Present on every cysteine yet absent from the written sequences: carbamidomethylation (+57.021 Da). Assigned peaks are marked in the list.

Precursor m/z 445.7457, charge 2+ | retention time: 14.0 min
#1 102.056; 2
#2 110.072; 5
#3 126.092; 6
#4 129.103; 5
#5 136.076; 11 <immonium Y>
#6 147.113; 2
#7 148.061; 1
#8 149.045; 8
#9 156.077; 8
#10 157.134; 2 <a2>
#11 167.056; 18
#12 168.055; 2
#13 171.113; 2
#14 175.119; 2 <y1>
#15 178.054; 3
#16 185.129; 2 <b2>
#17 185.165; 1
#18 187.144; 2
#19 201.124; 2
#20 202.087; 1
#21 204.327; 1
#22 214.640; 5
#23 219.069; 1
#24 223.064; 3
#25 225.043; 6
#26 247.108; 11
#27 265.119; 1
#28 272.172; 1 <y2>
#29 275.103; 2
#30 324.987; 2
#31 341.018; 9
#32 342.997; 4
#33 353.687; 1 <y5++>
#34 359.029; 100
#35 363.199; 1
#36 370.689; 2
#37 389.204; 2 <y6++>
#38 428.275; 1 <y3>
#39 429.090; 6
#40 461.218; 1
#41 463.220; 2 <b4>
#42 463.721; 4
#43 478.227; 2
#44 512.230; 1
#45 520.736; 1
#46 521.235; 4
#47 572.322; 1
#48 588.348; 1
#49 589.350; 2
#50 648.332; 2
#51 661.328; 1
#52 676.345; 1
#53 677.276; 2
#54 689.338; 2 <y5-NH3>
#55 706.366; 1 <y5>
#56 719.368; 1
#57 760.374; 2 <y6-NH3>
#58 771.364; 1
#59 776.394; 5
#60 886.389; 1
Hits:
#1 IAYDRPR, probability 90%
Modified residues: none
Chemical formula: C39H63N13O11
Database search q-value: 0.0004
Protein match: SURP and G-patch domain-containing protein 2 (SUGP2, Q8IX01)
Position in protein: 983-989
Organism: Homo sapiens
Neutral mass: 889.477 Da
Order not shown by the fragments: Y3-D4

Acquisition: Species sampled: Homo sapiens. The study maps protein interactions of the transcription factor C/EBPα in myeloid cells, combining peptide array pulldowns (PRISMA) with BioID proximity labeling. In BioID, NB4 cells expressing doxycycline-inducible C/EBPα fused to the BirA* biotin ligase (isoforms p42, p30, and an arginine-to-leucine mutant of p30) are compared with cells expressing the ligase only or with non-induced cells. Experimental condition: strain: NB4; material: cells; genotype: BirA* ligase only (control); extract: neutravidin pulldown of biotinylated proteins; method: BioID, label-free DDA, Q Exactive HF-X. For digestion, trypsin was used. Ion dissociation was performed by HCD.